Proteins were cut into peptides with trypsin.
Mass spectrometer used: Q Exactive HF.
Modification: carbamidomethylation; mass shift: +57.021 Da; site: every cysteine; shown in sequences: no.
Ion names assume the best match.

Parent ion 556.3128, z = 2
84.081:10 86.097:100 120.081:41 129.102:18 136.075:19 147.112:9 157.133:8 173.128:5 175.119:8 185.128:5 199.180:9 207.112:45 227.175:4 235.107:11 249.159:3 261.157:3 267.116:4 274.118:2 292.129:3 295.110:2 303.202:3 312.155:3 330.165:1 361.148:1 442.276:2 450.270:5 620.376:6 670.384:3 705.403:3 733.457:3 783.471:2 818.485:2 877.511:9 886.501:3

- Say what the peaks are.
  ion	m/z
y1 +K	147.112
y3 +GV	303.202
y4 +F	450.270
y6 +GI	620.376
y7 +I	733.457
y9 +GS	877.511
b2 +SF	235.107
b3 +G	292.129
y1-18	129.102
b3-18	274.118
b4-18	361.148
a2	207.112
int. IF	261.157
immonium K-17	84.081
immonium L/I	86.097
immonium F	120.081

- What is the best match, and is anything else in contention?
  1. SFGSIGIFGVK 0.99

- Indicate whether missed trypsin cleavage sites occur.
  There are none.

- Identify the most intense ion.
  The m/z 86.097 peak is immonium L/I, meaning the immonium ion of leucine or isoleucine.

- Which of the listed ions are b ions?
  b2 and b3.